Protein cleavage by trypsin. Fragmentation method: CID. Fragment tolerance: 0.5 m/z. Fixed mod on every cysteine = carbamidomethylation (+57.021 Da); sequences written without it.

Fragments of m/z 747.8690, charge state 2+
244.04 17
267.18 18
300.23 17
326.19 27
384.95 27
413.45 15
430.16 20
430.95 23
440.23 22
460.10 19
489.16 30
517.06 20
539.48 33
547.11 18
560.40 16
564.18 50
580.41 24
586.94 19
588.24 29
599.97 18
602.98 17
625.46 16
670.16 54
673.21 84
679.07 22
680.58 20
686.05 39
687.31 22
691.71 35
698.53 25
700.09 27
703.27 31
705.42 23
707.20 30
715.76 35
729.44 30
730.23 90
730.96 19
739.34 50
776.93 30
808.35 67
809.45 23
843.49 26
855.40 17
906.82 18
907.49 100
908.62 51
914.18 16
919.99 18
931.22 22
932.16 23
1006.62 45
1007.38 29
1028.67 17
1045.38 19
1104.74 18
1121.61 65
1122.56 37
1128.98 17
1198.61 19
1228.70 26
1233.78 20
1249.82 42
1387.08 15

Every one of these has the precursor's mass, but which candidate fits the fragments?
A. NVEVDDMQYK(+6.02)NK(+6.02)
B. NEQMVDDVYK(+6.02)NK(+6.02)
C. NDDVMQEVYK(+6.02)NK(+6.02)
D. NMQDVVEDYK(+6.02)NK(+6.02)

D, i.e. NMQDVVEDYK(+6.02)NK(+6.02). Matched b and y ion counts: 4 for A, 5 for B, 5 for C and 14 for D.

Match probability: 99%
Marked peaks:
y2	267.18
b4	489.16
y4	564.18
b5	588.24
y10++	625.46
b6	687.31
parent-H2O++	739.34
y6	808.35
y6 isotope	809.45
y7	907.49
y7 isotope	908.62
y8	1006.62
y9	1121.61
y9 isotope	1122.56
b10	1228.70
y10	1249.82